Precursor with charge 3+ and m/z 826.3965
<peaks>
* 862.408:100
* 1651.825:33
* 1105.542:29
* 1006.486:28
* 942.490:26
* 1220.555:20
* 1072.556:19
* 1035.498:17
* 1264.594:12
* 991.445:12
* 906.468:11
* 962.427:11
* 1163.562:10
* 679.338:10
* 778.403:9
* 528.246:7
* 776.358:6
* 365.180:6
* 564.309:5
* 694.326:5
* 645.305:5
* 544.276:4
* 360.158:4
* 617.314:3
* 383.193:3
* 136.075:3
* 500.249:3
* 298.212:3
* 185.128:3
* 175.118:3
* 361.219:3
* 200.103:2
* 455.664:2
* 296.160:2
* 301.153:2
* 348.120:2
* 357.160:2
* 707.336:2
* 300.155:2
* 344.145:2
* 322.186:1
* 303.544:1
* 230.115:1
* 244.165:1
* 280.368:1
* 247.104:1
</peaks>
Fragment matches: 175.118 is y1 +R; 322.186 is y2 +F; 564.309 is y4 +EI; 679.338 is y5 +D; 778.403 is y6 +V; 906.468 is y7 +Q; 1035.498 is y8 +E; 1163.562 is y9 +Q; 1264.594 is y10 +T; 200.103 is b2 +AQ; 301.153 is b3 +T; 500.249 is b5 +AQ; 862.408 is b8 +AQY; 230.115 is int. QT; 344.145 is int. VDE; 136.075 is Y immonium
Putative IDs:
* AQTAQAQYSTYTQEQVDEIFR [high]
PTMs: none
Monoisotopic mass: 2476.1506 Da
Mass error: +6.9 ppm
Bond coverage: 13 of 20
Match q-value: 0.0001

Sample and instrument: Sampled organism(s): Chlamydomonas reinhardtii. Sample conditions: material: cells, membrane-enriched pellet; treatment: control (UV-B blocked); time: 16 h; medium: High Salt Medium. The proteins had been digested by trypsin. Recorded on Q Exactive HF.